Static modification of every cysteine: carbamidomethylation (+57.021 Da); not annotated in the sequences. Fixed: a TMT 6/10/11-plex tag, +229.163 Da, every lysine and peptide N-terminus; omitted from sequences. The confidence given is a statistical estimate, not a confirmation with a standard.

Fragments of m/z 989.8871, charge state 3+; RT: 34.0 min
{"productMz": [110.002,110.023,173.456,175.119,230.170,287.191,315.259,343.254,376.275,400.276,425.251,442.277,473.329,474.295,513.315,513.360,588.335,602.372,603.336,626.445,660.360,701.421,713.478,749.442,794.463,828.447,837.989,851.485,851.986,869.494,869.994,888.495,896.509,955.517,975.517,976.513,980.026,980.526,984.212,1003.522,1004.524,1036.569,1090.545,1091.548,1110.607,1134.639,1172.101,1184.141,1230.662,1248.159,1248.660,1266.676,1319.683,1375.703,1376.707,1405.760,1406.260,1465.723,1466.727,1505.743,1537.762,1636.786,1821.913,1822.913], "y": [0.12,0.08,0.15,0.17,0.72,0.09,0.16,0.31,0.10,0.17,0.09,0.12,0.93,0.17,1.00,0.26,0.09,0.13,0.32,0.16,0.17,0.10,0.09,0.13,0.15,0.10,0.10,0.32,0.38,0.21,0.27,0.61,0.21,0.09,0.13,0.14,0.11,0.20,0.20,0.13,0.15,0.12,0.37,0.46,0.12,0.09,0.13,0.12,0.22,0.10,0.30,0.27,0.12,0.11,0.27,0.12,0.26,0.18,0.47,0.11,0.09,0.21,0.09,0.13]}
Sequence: GLLLSCIEDKNPCIFFEPK, probability 90%
Modifications: only the fixed ones
Chemical formula: C127[13C]12H222N27[15N]3O36S2
Precursor error: +5.9 ppm
Intensity explained: 42%
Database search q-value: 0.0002
From protein: 2-oxoisovalerate dehydrogenase subunit beta, mitochondrial (BCKDHB, P21953)
Protein positions: 223-241
Fragment ions:
y2 473.329
whole tag 230.170
b11 2+ 13C 851.986
b11 2+ 851.485
y8-H2O 1248.660
y10 2+ 13C 869.994
y8 1266.676
b3 513.360
b9 1230.662
y10 2+ 869.494
y5 896.509
precursor-NH3 3+ 984.212
b13 2+ 13C 980.526
b2 400.276
b4 626.445
b10 2+ 794.463
y4 749.442
y3 602.372
b14 2+ 1036.569
b13 2+ 980.026
b17 2+ 1248.159
y1 376.275
b5 713.478
b1 287.191

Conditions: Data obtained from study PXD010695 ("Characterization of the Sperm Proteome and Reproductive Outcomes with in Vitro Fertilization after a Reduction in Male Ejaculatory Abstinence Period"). The analysed material came from Homo sapiens. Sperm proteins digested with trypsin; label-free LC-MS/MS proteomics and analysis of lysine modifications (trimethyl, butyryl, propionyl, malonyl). The sample: material: sperm from semen; clinical group: normal. The digestion used trypsin. The mass spectrometer used was Orbitrap Fusion, with HCD as the fragmentation method.